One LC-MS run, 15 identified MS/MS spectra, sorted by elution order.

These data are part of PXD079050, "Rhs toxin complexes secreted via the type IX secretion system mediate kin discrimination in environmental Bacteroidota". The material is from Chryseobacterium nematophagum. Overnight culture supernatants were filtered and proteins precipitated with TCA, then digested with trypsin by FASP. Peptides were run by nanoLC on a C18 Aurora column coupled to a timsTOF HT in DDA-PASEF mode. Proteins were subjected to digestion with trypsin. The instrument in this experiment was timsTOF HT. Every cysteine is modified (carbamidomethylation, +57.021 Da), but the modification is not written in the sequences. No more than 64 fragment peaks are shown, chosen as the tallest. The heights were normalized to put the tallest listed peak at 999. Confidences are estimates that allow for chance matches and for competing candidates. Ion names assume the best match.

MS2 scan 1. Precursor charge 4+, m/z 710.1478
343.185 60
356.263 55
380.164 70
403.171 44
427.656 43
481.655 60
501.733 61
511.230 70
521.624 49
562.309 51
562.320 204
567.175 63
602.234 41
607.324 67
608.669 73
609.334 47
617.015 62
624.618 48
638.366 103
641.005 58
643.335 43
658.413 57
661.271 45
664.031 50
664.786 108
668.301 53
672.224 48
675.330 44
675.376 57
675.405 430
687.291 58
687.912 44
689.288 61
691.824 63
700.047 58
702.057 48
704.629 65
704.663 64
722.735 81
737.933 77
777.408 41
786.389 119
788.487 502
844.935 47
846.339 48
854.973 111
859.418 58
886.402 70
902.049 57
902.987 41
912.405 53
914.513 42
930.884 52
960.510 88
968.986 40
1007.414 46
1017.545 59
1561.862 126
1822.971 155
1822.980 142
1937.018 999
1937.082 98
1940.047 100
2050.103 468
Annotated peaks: 562.320 -> y5 | 675.405 -> y6 +I | 788.487 -> y7 +I | 356.263 -> b3 +KVK | 638.366 -> b12++ | 737.933 -> b14++ +QA | 1561.862 -> b15 +S | 854.973 -> b16++ +F | 1822.980 -> b17 +N | 1937.018 -> b18 +N | 2050.103 -> b19 +I | 902.987 -> b17-H2O++ | 960.510 -> b18-NH3++
Peptide call: KVKVEAIGEAHIQASFNNIIISLTNK
Chance of being right: 90%

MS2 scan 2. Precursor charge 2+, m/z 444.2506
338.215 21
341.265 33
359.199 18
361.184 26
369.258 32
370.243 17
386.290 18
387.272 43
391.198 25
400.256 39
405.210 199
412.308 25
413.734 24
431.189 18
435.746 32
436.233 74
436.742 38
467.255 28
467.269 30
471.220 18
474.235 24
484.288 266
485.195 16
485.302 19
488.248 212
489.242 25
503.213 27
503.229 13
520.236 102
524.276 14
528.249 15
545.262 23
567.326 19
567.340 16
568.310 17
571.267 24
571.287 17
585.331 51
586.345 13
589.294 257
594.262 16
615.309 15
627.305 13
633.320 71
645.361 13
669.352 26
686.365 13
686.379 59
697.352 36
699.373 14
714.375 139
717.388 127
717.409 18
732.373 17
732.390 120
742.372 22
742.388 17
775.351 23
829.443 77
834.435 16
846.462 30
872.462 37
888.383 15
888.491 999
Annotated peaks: 391.198 -> y3 +SER | 488.248 -> y4 +P | 589.294 -> y5 +T | 717.388 -> y6 +K | 359.199 -> y6++ | 400.256 -> b4 | 471.220 -> y4-NH3 | 571.287 -> y5-H2O | 699.373 -> y6-H2O
Peptide call: GLKTPSER
Chance of being right: 99%

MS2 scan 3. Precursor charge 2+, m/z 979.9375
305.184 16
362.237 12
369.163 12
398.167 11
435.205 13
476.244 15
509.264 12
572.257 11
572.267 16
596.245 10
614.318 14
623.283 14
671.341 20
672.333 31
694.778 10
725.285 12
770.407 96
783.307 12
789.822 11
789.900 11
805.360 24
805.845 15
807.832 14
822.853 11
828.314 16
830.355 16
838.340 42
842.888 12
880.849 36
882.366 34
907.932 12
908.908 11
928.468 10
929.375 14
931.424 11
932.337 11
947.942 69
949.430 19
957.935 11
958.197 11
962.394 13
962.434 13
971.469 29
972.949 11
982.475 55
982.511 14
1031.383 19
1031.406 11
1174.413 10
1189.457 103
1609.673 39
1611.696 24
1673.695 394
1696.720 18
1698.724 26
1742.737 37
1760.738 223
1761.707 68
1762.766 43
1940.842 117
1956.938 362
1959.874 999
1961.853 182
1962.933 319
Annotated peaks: 305.184 -> y3 +GTK | 476.244 -> y5 +GN | 623.283 -> y6 +M[Oxidation] | 783.307 -> y7 +C | 1031.406 -> y9 +TM[Oxidation] | 1189.457 -> y11 +GT | 1673.695 -> y17 | 1760.738 -> y18 +S | 880.849 -> y18++ | 614.318 -> b7 | 671.341 -> b8 +G | 770.407 -> b9 +V | 928.468 -> b11 +GT | 1696.720 -> y18-CH4SO | 1742.737 -> y18-H2O | 509.264 -> b6-H2O | 947.942 -> parent-CH4SO++
Peptide call: VVSPSGSGVGTTM[Oxidation]CM[Oxidation]GNGTK
Chance of being right: 99%

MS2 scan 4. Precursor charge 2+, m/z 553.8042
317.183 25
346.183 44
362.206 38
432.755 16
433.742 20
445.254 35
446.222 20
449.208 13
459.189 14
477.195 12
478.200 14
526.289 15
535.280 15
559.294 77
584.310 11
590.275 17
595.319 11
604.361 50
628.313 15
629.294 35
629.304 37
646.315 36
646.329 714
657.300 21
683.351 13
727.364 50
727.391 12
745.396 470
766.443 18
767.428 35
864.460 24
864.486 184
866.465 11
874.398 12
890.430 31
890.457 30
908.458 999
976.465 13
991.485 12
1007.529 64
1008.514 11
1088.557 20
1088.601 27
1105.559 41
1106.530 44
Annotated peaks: 346.183 -> y3 +GNR | 445.254 -> y4 +V | 559.294 -> y5 +N | 646.329 -> y6 +S | 745.396 -> y7 +V | 908.458 -> y8 +Y | 1007.529 -> y9 +V | 362.206 -> b3 +VVY | 628.313 -> y6-H2O | 629.304 -> y6-NH3 | 727.391 -> y7-H2O | 890.457 -> y8-H2O | 446.222 -> y8-NH3++
Peptide call: VVYVSNVGNR
Chance of being right: 99%

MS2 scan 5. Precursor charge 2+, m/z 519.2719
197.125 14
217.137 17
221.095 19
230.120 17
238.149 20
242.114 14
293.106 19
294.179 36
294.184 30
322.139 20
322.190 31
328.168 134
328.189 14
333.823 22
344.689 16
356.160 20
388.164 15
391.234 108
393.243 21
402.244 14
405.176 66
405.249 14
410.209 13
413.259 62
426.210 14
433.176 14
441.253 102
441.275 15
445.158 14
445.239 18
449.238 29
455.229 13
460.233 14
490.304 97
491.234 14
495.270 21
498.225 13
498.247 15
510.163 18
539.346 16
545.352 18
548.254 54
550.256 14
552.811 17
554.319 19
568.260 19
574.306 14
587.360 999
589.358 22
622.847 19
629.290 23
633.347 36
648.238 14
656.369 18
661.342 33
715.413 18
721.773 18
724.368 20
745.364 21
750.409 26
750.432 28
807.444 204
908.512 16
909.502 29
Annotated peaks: 391.234 -> y3 +MIK | 490.304 -> y4 +V | 587.360 -> y5 +P | 294.184 -> y5++ | 750.432 -> y6 +Y | 807.444 -> y7 +G | 433.176 -> b4-H2O | 629.290 -> b6-H2O | 322.139 -> internal TGY | 328.168 -> internal PVM | 441.253 -> internal PVMI | 491.234 -> internal YPVM
Peptide call: ETGYPVMIK
Chance of being right: 99%

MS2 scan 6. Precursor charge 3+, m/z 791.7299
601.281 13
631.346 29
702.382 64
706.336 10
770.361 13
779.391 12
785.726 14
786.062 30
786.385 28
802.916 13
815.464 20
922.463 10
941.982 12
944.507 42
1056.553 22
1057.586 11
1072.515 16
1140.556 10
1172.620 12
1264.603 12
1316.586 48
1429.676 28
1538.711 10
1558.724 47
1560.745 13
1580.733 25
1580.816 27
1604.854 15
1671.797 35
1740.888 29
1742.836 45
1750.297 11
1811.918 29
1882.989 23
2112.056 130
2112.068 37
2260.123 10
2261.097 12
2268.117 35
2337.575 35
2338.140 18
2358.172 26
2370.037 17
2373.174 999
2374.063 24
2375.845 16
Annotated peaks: 631.346 -> y6 | 702.382 -> y7 +A | 815.464 -> y8 +L | 944.507 -> y9 +E | 1057.586 -> y10 +L | 1172.620 -> y11 +D | 1740.888 -> y16 | 1811.918 -> y17 +A | 941.982 -> y18++ +A | 2112.056 -> y20 +TQ | 1056.553 -> y20++ | 770.361 -> b7 | 1072.515 -> b10 +SSK | 601.281 -> b11++ +E | 1316.586 -> b12 +D | 1429.676 -> b13 +L | 1558.724 -> b14 +E | 1671.797 -> b15 +L | 1742.836 -> b16 +A | 706.336 -> b13-H2O++ | 785.726 -> parent-H2O+++ | 786.062 -> parent-NH3+++ | 2373.174 -> parent
Peptide call: NFTQAAHSSKEDLELAVNAAEK
Chance of being right: 99%

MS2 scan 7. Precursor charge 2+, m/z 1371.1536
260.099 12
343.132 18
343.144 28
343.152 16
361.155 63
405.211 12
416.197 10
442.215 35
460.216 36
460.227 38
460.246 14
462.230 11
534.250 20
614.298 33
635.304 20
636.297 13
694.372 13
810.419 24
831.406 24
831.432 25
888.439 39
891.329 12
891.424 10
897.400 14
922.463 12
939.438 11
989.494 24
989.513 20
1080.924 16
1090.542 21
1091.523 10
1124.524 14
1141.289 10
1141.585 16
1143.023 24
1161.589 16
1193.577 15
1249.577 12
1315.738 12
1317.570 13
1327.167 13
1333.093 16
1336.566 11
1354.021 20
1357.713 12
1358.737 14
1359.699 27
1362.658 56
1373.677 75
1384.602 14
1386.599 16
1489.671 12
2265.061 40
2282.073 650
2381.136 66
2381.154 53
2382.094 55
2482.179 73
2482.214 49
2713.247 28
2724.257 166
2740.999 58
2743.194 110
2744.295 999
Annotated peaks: 405.211 -> y3 +ETR | 534.250 -> y4 +E | 635.304 -> y5 +T | 831.432 -> y7 +PV | 888.439 -> y8 +G | 989.494 -> y9 +T | 1090.542 -> y10 +T | 1161.589 -> y11 +A | 1357.713 -> y13 +PV | 2282.073 -> y22 | 2381.136 -> y23 +V | 2482.179 -> y24 +T | 361.155 -> b3 +CVT | 460.227 -> b4 +V | 614.298 -> b6 +PG | 810.419 -> b8 +PV | 1384.602 -> b13 | 2265.061 -> y22-NH3 | 343.144 -> b3-H2O | 442.215 -> b4-H2O | 1362.658 -> parent-NH3++
Peptide call: CVTVPGPVENNGCPVATTGPVTEETR
Chance of being right: 99%

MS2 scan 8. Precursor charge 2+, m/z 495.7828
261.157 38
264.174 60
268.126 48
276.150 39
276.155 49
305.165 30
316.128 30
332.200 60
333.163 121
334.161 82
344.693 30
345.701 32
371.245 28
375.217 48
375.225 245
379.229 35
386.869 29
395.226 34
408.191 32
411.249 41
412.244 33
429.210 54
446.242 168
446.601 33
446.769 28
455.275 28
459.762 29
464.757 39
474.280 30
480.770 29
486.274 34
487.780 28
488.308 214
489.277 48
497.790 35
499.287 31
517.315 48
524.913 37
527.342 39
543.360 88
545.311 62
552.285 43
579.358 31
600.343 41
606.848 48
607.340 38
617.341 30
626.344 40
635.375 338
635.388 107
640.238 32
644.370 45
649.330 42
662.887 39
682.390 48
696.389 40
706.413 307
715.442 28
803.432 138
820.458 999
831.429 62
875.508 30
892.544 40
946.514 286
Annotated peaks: 276.155 -> y2 +EK | 375.225 -> y3 +V | 488.308 -> y4 +I | 635.375 -> y5 +F | 706.413 -> y6 +A | 820.458 -> y7 +N | 803.432 -> y7-NH3 | 268.126 -> b3-NH3 | 446.242 -> internal INAF
Peptide call: GINAFIVEK
Chance of being right: 99%

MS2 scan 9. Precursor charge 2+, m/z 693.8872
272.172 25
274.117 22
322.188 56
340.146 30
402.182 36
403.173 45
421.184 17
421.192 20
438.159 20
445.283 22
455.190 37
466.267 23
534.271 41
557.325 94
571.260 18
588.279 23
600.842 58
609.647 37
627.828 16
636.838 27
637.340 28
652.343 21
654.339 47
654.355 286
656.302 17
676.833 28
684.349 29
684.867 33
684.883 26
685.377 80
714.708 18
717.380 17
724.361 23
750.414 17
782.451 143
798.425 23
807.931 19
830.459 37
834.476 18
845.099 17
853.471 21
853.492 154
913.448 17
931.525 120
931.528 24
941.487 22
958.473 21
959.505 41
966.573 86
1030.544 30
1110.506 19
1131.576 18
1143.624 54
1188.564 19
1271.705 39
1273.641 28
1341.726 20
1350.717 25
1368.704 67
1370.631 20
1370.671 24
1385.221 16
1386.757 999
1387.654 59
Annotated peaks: 272.172 -> y2 +PR | 654.355 -> y6 | 782.451 -> y7 +K | 853.492 -> y8 +A | 966.573 -> y9 +L | 557.325 -> y10++ +F | 600.842 -> y11++ +S | 274.117 -> b2 +WS | 421.184 -> b3 +F | 534.271 -> b4 +L | 830.459 -> b7 +AKP | 959.505 -> b8 +E | 637.340 -> y6-NH3 | 403.173 -> b3-H2O | 941.487 -> b8-H2O | 684.867 -> parent-H2O++ | 685.377 -> parent-NH3++ | 1386.757 -> parent
Peptide call: WSFLAKPEGVPR
Chance of being right: 99%

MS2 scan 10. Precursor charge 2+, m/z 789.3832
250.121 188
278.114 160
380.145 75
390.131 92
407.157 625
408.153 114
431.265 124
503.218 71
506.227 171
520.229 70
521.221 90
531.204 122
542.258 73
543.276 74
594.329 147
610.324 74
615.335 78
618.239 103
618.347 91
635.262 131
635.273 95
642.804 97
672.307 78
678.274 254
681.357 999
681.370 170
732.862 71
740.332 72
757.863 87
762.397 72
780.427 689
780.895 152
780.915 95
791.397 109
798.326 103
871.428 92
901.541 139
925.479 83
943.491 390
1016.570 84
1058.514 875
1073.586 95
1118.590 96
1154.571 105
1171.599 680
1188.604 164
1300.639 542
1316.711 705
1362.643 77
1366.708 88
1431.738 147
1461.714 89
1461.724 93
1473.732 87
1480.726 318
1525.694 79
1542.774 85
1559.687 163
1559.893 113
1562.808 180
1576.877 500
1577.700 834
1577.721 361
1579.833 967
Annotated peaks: 431.265 -> y4 | 594.329 -> y5 +Y | 681.357 -> y6 +S | 780.427 -> y7 +V | 943.491 -> y8 +Y | 1058.514 -> y9 +D | 1171.599 -> y10 +L | 1300.639 -> y11 +E | 278.114 -> b2 +NY | 407.157 -> b3 +E | 635.262 -> b5 +LD | 798.326 -> b6 +Y | 925.479 -> y8-H2O | 1154.571 -> y10-NH3 | 390.131 -> b3-NH3 | 503.218 -> b4-NH3 | 618.239 -> b5-NH3 | 250.121 -> a2 | 521.221 -> internal YELD
Peptide call: NYELDYVSYNGIK
Chance of being right: 99%

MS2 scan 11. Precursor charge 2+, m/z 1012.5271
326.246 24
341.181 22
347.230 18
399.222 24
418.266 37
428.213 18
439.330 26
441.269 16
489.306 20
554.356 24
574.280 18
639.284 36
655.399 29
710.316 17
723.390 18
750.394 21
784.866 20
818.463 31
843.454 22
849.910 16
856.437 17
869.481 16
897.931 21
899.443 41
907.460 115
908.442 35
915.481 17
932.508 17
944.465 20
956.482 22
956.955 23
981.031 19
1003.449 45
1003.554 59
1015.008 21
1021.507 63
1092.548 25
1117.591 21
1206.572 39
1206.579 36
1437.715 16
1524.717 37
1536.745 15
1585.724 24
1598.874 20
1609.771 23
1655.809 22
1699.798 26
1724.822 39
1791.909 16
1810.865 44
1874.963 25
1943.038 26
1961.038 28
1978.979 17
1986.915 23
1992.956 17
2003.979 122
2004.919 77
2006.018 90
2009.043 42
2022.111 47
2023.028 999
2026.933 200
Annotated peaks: 347.230 -> y3 +SLK | 418.266 -> y4 +A | 489.306 -> y5 +A | 907.460 -> y9 | 1021.507 -> y10 +N | 1092.548 -> y11 +A | 1206.579 -> y12 +N | 1585.724 -> y15 +DTY | 849.910 -> y16++ +L | 899.443 -> y17++ +V | 326.246 -> b3 +ILV | 439.330 -> b4 +L | 554.356 -> b5 +D | 655.399 -> b6 +T | 818.463 -> b7 +Y | 932.508 -> b8 +N | 1003.554 -> b9 +A | 1117.591 -> b10 +N | 915.481 -> b8-NH3
Peptide call: ILVLDTYNANPSSM[Oxidation]AASLK
Chance of being right: 99%

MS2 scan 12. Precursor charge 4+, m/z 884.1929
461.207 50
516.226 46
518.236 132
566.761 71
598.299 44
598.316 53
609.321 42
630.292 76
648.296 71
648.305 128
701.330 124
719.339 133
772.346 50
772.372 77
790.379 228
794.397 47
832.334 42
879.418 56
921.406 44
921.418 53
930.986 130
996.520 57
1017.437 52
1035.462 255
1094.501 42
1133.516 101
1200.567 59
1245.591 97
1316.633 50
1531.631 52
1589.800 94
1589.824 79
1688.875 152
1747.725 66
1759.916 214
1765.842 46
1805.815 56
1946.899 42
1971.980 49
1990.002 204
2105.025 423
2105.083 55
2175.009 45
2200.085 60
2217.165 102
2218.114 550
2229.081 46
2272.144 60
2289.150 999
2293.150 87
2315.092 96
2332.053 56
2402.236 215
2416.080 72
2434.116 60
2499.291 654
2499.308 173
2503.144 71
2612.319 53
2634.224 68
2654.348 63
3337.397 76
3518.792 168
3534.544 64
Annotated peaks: 1589.800 -> y13 | 1688.875 -> y14 +V | 1759.916 -> y15 +A | 930.986 -> y16++ +T | 1990.002 -> y17 +E | 2105.025 -> y18 +D | 2218.114 -> y19 +L | 2289.150 -> y20 +A | 2402.236 -> y21 +I | 2499.291 -> y22 +P | 648.305 -> b6 | 719.339 -> b7 +A | 790.379 -> b8 +A | 921.418 -> b9 +M | 1035.462 -> b10 +N | 1245.591 -> b12 +PI | 1316.633 -> b13 +A | 1971.980 -> y17-H2O | 2200.085 -> y19-H2O | 2272.144 -> y20-NH3 | 630.292 -> b6-H2O | 701.330 -> b7-H2O | 772.372 -> b8-H2O
Peptide call: SVSM[Oxidation]QVAAMNPIALDETAVSQETIDKELEIER
Chance of being right: 90%

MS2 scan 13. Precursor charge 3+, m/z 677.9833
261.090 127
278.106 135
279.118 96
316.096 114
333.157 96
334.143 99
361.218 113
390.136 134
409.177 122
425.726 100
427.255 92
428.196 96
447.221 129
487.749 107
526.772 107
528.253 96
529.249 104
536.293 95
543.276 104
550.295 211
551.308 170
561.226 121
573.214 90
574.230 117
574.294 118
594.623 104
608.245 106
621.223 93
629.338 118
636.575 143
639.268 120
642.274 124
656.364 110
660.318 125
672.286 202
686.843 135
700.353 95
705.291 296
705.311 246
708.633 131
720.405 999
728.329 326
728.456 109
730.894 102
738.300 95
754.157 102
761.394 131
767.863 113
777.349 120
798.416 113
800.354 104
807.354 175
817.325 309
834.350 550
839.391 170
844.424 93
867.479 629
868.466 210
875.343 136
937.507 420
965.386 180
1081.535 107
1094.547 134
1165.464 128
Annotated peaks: 550.295 -> y5 | 720.405 -> y7 +GL | 867.479 -> y8 +F | 705.311 -> b6 | 834.350 -> b7 +E | 965.386 -> b8 +M | 1165.464 -> b10 +EA | 425.726 -> y8-NH3++ | 261.090 -> b2-NH3 | 817.325 -> b7-NH3 | 333.157 -> internal FAN | 390.136 -> internal EME | 428.196 -> internal CPAV | 528.253 -> internal PAVEM
Peptide call: YNCPAVEMEAFGLFANAK
Chance of being right: 90%

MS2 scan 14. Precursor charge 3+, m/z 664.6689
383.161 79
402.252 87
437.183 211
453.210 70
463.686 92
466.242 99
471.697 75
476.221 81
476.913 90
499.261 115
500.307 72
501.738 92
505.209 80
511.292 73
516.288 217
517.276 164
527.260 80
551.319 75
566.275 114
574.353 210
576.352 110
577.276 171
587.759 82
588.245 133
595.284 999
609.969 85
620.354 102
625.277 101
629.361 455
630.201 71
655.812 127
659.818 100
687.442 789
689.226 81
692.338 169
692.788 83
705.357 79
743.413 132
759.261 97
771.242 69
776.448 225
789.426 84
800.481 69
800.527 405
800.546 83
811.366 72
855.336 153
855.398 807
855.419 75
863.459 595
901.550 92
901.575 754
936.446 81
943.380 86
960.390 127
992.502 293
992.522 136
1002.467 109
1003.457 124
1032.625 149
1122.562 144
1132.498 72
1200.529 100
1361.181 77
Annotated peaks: 574.353 -> y5 | 687.442 -> y6 +L | 800.527 -> y7 +I | 901.575 -> y8 +T | 1032.625 -> y9 +M | 960.390 -> b9 | 551.319 -> y10-H2O++
Peptide call: LAEDTDNNSMTILNSLLK
Chance of being right: 90%
Probably mixed in: THNLEPYFESFINNLR/3 at m/z 665.32, with 466.242 -> b4 | 516.288 -> y4 | 595.284 -> b5 | 692.338 -> b6 | 776.448 -> y6 | 855.398 -> b7 | 992.522 -> y8 | 1002.467 -> b8

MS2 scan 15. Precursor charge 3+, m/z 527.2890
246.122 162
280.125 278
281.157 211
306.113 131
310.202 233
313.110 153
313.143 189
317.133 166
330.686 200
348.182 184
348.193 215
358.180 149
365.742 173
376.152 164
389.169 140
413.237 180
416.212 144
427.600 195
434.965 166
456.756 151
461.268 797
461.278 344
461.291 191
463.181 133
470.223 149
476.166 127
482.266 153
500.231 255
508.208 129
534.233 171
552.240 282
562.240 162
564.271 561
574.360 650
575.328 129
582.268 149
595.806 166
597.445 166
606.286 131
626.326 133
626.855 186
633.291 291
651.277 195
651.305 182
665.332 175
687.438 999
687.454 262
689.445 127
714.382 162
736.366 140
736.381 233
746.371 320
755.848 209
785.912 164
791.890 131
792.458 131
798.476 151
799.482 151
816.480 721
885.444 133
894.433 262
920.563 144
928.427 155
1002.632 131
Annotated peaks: 348.193 -> y3 +NSK | 461.268 -> y4 +L | 574.360 -> y5 +L | 687.438 -> y6 +I | 816.480 -> y7 +E | 651.305 -> b6 | 798.476 -> y7-H2O | 562.240 -> b5-H2O | 633.291 -> b6-H2O | 746.371 -> b7-H2O | 799.482 -> y7-H2O iso1
Peptide call: VSYTEAIEILLNSK
Chance of being right: 90%